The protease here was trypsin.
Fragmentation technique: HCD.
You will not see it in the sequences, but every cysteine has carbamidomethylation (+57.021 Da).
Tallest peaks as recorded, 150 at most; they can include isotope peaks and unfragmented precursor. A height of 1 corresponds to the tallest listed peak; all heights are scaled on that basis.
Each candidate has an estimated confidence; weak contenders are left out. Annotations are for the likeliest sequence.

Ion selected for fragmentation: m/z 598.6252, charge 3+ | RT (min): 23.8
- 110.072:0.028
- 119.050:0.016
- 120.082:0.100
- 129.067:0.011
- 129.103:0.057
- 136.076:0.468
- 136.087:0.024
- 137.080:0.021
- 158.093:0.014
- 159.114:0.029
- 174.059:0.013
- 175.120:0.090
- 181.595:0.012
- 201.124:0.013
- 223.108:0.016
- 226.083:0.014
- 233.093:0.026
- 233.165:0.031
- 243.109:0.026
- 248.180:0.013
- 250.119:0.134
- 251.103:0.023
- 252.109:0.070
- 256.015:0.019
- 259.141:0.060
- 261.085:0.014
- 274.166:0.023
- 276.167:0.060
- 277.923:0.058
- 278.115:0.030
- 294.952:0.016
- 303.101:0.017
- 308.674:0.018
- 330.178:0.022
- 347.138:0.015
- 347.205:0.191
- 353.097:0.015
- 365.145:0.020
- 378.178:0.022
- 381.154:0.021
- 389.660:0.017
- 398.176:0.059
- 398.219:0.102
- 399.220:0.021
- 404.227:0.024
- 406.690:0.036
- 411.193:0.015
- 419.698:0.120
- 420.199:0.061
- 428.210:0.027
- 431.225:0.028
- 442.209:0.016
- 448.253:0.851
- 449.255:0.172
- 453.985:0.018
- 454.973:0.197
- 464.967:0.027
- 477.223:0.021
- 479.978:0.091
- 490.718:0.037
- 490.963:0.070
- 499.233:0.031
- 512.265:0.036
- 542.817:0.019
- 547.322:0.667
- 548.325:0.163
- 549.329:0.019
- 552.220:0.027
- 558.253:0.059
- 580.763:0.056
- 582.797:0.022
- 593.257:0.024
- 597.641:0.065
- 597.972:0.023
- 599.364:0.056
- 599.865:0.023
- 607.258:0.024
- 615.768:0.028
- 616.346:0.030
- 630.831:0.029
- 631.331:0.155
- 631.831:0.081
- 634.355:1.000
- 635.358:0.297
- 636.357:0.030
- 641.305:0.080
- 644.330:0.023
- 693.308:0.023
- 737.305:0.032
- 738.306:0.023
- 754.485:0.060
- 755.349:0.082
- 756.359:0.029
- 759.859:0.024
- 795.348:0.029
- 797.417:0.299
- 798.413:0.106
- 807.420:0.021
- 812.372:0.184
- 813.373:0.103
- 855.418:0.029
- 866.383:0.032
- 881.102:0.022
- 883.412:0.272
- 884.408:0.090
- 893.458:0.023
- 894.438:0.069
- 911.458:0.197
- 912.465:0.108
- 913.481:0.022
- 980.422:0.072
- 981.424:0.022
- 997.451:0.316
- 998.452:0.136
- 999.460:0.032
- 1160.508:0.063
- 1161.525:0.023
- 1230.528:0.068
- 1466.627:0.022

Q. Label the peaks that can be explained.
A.
175.120  y1 +R
276.167  y2 +T
347.205  y3 +A
448.253  y4 +T
547.322  y5 +V
274.166  y5++
634.355  y6 +S
797.417  y7 +Y
911.458  y8 +N
398.219  b3 +FIH
512.265  b4 +N
641.305  b5 +E
755.349  b6 +N
378.178  b6++
812.372  b7 +G
406.690  b7++
883.412  b8 +A
442.209  b8++
997.451  b9 +N
499.233  b9++
1160.508  b10 +Y
580.763  b10++
759.859  b14++
158.093  y1-NH3
259.141  y2-NH3
330.178  y3-NH3
431.225  y4-NH3
616.346  y6-H2O
308.674  y6-H2O++
893.458  y8-H2O
894.438  y8-NH3
795.348  b7-NH3
398.176  b7-NH3++
866.383  b8-NH3
980.422  b9-NH3
490.718  b9-NH3++
1230.528  b11-NH3
615.768  b11-NH3++
233.165  a2
855.418  a8
129.067  internal-GA
201.124  internal-VT
223.108  internal-YS-CO
233.093  internal-YS-H2O
243.109  internal-NGA
250.119  internal-NY-CO
251.103  internal-YS
252.109  internal-HN
278.115  internal-NY
347.138  internal-NYS-H2O
365.145  internal-NYS
381.154  internal-HNE
110.072  immonium H
120.082  immonium F
136.076  immonium Y
137.080  immonium Y iso1
399.220  b3 iso1
449.255  y4 iso1
548.325  y5 iso1
549.329  y5 iso2
635.358  y6 iso1
636.357  y6 iso2
756.359  b6 iso1
798.413  y7 iso1
813.373  b7 iso1
884.408  b8 iso1
912.465  y8 iso1
981.424  b9-NH3 iso1
998.452  b9 iso1
999.460  b9 iso2

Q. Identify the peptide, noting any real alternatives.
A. FIHNENGANYSVTATR
Conf.: high, 99%

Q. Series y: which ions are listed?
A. y1, y2, y3, y4, y5, y6, y7 and y8.

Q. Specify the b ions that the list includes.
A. b3, b4, b5, b6, b7, b8, b9, b10 and b14.

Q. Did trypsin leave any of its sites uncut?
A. None.

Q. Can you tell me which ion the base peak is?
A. Peak at m/z 634.355, assigned y6: the last 6 residues (SVTATR), charge 1+.